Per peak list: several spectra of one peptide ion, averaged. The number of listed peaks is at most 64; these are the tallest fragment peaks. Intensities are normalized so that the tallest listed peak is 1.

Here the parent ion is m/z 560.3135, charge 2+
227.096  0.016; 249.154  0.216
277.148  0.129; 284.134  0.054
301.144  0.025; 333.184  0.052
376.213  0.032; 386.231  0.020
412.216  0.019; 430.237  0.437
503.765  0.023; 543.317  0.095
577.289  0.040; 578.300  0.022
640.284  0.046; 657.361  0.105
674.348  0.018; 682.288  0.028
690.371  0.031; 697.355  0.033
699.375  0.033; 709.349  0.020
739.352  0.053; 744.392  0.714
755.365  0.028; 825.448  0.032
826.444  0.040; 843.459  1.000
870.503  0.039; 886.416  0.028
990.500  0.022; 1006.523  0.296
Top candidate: LYVSNLPWK
Match probability: 0.99
Chemical formula: C55H82N12O13 | Bond coverage: 7 of 8
Identified fragments: 249.15 [a2], 277.15 [b2], 284.13 [internal PW], 301.14 [internal VSN], 333.18 [y2], 376.21 [b3], 412.22 [internal SNLP], 430.24 [y3], 503.77 [y8²⁺], 543.32 [y4], 577.29 [b5], 578.30 [b5+i], 657.36 [y5], 690.37 [b6], 744.39 [y6], 825.45 [y7-H2O], 826.44 [y7-NH3], 843.46 [y7], 1006.52 [y8]

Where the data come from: Derived from Zea mays. Dissociation method: CID.